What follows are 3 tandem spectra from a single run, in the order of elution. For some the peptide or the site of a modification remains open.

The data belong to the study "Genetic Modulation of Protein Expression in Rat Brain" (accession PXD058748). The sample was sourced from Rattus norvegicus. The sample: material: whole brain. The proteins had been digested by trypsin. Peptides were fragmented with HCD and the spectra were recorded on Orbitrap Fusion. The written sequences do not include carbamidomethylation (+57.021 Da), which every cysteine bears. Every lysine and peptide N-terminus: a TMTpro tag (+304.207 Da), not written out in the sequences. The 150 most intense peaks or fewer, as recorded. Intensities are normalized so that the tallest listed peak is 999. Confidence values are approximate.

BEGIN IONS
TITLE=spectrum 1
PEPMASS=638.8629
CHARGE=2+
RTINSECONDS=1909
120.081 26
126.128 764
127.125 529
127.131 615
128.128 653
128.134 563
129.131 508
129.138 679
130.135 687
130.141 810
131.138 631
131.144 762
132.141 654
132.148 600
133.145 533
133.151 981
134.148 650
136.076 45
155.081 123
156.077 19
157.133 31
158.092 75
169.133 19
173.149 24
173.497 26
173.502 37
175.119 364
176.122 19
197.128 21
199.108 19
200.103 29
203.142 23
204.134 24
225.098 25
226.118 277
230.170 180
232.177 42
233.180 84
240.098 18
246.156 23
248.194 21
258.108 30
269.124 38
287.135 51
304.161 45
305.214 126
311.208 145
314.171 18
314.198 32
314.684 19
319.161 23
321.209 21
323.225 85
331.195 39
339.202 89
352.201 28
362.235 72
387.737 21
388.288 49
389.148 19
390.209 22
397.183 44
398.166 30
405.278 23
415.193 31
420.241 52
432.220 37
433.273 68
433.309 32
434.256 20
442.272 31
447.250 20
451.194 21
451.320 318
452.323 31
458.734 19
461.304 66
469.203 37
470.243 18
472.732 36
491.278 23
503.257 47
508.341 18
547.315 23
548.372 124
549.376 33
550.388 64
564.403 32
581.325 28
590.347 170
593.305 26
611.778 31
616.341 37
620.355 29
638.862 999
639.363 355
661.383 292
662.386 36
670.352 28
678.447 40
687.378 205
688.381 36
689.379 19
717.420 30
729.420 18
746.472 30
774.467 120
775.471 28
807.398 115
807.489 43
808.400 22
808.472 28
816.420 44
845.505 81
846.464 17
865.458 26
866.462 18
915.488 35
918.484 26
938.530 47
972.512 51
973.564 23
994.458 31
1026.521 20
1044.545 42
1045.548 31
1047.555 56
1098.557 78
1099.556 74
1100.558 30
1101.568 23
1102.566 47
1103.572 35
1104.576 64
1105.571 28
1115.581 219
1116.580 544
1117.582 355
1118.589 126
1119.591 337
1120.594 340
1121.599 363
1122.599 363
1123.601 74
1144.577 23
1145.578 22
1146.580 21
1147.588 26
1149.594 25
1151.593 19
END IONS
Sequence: GVEALAQER [very high, 99%]
Labelled peaks:
- tag reporter, 126.128
- tag reporter, 127.125
- tag reporter, 127.131
- tag reporter, 128.128
- tag reporter, 128.134
- tag reporter, 129.131
- tag reporter, 129.138
- tag reporter, 130.135
- tag reporter, 130.141
- tag reporter, 131.138
- tag reporter, 131.144
- tag reporter, 132.141
- tag reporter, 132.148
- tag reporter, 133.145
- tag reporter, 133.151
- tag reporter, 134.148
- y1-NH3, 158.092
- y1, 175.119
- y1 isotope, 176.122
- y2-NH3, 287.135
- y2, 304.161
- cleaved tag, 305.214
- internal EAL, 314.171
- b1, 362.235
- y3-NH3, 415.193
- y3, 432.220
- a2, 433.309
- b2, 461.304
- y4, 503.257
- b3, 590.347
- y5, 616.341
- parent²⁺, 638.862
- parent²⁺ isotope, 639.363
- b4, 661.383
- b4 isotope, 662.386
- y6-NH3, 670.352
- y6, 687.378
- y6 isotope, 688.381
- y6 2nd isotope, 689.379
- a5, 746.472
- b5, 774.467
- b5 isotope, 775.471
- y7, 816.420
- b6, 845.505
- y8, 915.488
- b7, 973.564

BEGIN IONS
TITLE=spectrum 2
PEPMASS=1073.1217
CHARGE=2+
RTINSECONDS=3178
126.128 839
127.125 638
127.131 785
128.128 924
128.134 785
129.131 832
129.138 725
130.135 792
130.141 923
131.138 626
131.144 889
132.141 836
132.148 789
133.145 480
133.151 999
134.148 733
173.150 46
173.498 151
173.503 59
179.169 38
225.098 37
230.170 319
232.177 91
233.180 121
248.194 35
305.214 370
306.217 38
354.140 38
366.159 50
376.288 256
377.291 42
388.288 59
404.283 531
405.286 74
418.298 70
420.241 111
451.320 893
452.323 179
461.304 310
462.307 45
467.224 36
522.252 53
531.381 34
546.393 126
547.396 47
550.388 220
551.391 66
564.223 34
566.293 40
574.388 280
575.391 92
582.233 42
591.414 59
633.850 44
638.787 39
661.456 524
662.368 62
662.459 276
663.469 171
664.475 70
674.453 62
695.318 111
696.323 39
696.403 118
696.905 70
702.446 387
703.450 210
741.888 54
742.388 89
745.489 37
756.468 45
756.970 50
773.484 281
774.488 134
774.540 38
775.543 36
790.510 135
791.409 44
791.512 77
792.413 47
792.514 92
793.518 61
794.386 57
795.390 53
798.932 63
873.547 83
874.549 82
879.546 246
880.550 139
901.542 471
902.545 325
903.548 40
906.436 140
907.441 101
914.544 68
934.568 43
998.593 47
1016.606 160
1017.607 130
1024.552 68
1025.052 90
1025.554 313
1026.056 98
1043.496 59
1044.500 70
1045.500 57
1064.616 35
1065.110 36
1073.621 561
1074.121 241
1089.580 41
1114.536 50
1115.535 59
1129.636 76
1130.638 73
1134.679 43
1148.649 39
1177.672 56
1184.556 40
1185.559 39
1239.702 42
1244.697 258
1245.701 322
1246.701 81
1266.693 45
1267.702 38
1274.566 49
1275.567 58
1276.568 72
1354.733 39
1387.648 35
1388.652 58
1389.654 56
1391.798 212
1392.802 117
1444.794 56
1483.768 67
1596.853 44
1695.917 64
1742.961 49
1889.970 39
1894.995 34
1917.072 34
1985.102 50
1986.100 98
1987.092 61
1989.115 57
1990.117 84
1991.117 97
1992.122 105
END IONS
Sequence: VGLQAQPMHSELVK [very high, 99%]
Labelled peaks:
- tag reporter, 126.128
- tag reporter, 127.125
- tag reporter, 127.131
- tag reporter, 128.128
- tag reporter, 128.134
- tag reporter, 129.131
- tag reporter, 129.138
- tag reporter, 130.135
- tag reporter, 130.141
- tag reporter, 131.138
- tag reporter, 131.144
- tag reporter, 132.141
- tag reporter, 132.148
- tag reporter, 133.145
- tag reporter, 133.151
- tag reporter, 134.148
- internal HS, 225.098
- cleaved tag, 305.214
- cleaved tag isotope, 306.217
- internal HSE, 354.140
- internal PMH, 366.159
- a1, 376.288
- a1 isotope, 377.291
- b1, 404.283
- b1 isotope, 405.286
- y1, 451.320
- y1 isotope, 452.323
- b2, 461.304
- b2 isotope, 462.307
- internal HSEL, 467.224
- a3, 546.393
- a3 isotope, 547.396
- y2, 550.388
- y2 isotope, 551.391
- b3, 574.388
- b3 isotope, 575.391
- internal PMHSE, 582.233
- b9²⁺, 633.850
- a4, 674.453
- internal PMHSEL, 695.318
- internal PMHSEL isotope, 696.323
- b4, 702.446
- b4 isotope, 703.450
- b11²⁺, 741.888
- b11²⁺ isotope, 742.388
- a5, 745.489
- b5, 773.484
- b5 isotope, 774.488
- y4, 792.514
- y4 isotope, 793.518
- a6, 873.547
- a6 isotope, 874.549
- y5, 879.546
- y5 isotope, 880.550
- b6, 901.542
- b6 isotope, 902.545
- b6 2nd isotope, 903.548
- b7, 998.593
- y6, 1016.606
- y6 isotope, 1017.607
- parent-NH3²⁺, 1064.616
- parent-NH3²⁺ isotope, 1065.110
- b8, 1129.636
- b8 isotope, 1130.638
- y8, 1244.697
- y8 isotope, 1245.701
- y8 2nd isotope, 1246.701
- b9, 1266.693
- b9 isotope, 1267.702

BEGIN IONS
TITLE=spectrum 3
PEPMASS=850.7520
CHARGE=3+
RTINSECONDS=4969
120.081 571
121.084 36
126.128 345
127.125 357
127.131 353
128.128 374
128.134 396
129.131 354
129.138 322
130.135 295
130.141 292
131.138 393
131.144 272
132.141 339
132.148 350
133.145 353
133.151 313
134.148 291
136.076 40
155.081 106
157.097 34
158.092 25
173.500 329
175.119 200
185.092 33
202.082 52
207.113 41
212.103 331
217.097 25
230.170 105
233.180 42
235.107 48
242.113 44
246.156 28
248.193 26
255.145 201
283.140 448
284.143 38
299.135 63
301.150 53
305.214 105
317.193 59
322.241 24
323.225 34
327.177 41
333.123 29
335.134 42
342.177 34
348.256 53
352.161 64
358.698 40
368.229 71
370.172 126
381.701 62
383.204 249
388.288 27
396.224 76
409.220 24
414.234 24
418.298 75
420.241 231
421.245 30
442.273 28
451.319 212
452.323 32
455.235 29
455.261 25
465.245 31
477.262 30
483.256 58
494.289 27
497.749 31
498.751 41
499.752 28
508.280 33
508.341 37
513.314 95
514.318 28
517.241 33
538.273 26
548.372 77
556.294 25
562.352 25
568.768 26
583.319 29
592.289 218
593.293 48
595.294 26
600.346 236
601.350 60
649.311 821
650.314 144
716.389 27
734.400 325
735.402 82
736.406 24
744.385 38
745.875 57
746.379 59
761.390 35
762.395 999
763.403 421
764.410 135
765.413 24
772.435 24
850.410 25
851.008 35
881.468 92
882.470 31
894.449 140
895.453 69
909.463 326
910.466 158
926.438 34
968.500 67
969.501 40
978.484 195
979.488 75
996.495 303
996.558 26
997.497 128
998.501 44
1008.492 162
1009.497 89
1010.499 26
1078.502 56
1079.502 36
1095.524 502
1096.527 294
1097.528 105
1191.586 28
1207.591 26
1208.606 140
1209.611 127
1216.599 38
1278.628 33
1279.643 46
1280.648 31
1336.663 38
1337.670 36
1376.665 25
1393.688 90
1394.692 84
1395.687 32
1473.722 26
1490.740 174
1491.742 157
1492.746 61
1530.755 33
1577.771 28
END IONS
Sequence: DGDGIFSPGGAISNM[Oxidation]YSIMAAR [moderate, 65%]; or DGDGIFSPGGAISNMYSIM[Oxidation]AAR [very low, 25%]
Too few site-determining ions to place the modification firmly.
Labelled peaks, assuming the first:
- Imm-F, 120.081
- Imm-F isotope, 121.084
- tag reporter, 126.128
- tag reporter, 127.125
- tag reporter, 127.131
- tag reporter, 128.128
- tag reporter, 128.134
- tag reporter, 129.131
- tag reporter, 129.138
- tag reporter, 130.135
- tag reporter, 130.141
- tag reporter, 131.138
- tag reporter, 131.144
- tag reporter, 132.141
- tag reporter, 132.148
- tag reporter, 133.145
- tag reporter, 133.151
- tag reporter, 134.148
- Imm-Y, 136.076
- y1-NH3, 158.092
- y1, 175.119
- internal PGG, 212.103
- internal SPG, 242.113
- y2, 246.156
- internal PGGA, 283.140
- internal PGGA isotope, 284.143
- internal SPGG, 299.135
- cleaved tag, 305.214
- y3, 317.193
- internal PGGAI, 396.224
- b1, 420.241
- b1 isotope, 421.245
- b2, 477.262
- internal PGGAIS, 483.256
- b3, 592.289
- b3 isotope, 593.293
- b4, 649.311
- b4 isotope, 650.314
- a5, 734.400
- a5 isotope, 735.402
- a5 2nd isotope, 736.406
- b5-H2O, 744.385
- b5, 762.395
- b5 isotope, 763.403
- b5 2nd isotope, 764.410
- b5 3rd isotope, 765.413
- a6, 881.468
- a6 isotope, 882.470
- y8-CH4SO, 894.449
- y8-CH4SO isotope, 895.453
- b6, 909.463
- b6 isotope, 910.466
- a7, 968.500
- a7 isotope, 969.501
- b7-H2O, 978.484
- b7-H2O isotope, 979.488
- b7, 996.495
- b7 isotope, 997.497
- b7 2nd isotope, 998.501
- y9-CH4SO, 1008.492
- y9-CH4SO isotope, 1009.497
- y9-CH4SO 2nd isotope, 1010.499
- y10-CH4SO, 1095.524
- y10-CH4SO isotope, 1096.527
- y10-CH4SO 2nd isotope, 1097.528
- b10, 1207.591
- y11-CH4SO, 1208.606
- y11-CH4SO isotope, 1209.611
- b11, 1278.628
- y12-CH4SO, 1279.643
- y12-CH4SO isotope, 1280.648
- y13-CH4SO, 1336.663
- y13-CH4SO isotope, 1337.670
- y14-CH4SO, 1393.688
- y14-CH4SO isotope, 1394.692
- y14-CH4SO 2nd isotope, 1395.687
- y15-CH4SO, 1490.740
- y15-CH4SO isotope, 1491.742
- y15-CH4SO 2nd isotope, 1492.746
- y16-CH4SO, 1577.771